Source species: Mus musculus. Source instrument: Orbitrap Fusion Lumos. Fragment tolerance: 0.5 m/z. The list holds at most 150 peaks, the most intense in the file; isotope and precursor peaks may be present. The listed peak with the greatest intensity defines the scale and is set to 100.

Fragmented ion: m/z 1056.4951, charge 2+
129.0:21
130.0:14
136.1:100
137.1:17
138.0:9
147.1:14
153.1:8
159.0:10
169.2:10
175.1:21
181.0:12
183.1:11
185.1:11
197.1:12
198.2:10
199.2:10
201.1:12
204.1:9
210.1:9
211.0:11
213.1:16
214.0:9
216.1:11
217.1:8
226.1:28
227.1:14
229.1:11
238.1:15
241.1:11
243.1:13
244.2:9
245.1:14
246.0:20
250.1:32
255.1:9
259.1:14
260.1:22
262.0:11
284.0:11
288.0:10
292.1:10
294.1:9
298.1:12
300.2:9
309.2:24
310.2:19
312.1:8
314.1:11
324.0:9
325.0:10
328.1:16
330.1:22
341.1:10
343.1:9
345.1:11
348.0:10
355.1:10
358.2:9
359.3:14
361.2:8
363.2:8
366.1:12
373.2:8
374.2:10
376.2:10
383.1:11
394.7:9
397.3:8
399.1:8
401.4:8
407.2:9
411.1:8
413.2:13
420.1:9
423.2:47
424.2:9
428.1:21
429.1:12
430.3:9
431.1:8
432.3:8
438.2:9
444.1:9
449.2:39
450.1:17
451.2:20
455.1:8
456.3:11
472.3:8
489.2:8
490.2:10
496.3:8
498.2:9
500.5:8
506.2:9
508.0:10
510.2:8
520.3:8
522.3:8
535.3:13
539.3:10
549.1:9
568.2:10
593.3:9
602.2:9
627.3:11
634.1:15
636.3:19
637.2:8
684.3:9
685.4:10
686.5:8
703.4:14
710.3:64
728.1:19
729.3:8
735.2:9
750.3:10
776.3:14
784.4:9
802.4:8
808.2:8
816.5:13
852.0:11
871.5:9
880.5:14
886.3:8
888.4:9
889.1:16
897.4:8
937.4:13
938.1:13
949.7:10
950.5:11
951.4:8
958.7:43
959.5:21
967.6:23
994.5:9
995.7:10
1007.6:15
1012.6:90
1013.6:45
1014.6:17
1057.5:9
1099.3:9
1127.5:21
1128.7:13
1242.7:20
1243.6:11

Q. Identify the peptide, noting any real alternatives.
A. GT[Phospho]PQT[Phospho]PKDDPVLTLLSNR
Match probability: 0.99
Next best: none

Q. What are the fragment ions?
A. 175.1: y1 | 211.0: a2 | 238.1: b3-98 | 366.1: b4-98 | 376.2: y3 | 489.2: y4 | 602.2: y5 | 703.4: y6 | 816.5: y7 | 1012.6: y9 | 1013.6: y9+i | 1127.5: y10 | 1128.7: y10+i | 1242.7: y11 | 1243.6: y11+i

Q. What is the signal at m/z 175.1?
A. For m/z 175.1, the assignment is y1: the last residue (R), charge 1+.

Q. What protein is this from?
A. Metal transporter CNNM1 (Cnnm1, Q0GA42), residues 820 to 837.

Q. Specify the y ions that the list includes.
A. y1, y3, y4, y5, y6, y7, y9, y10 and y11.